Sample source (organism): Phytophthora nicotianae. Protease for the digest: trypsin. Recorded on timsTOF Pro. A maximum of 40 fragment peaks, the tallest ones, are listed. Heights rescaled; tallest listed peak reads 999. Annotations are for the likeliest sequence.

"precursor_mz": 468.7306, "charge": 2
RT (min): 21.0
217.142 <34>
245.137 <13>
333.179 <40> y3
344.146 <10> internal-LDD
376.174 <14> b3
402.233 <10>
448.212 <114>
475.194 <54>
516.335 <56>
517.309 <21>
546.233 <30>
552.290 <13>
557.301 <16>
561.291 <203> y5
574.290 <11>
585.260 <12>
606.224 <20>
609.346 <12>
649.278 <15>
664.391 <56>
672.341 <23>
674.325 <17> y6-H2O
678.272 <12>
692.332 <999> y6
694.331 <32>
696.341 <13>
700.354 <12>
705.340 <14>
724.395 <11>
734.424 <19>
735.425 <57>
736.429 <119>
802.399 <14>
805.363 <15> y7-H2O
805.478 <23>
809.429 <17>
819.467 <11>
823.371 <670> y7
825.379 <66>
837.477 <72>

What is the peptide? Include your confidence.
IMMLDDAK (near certain)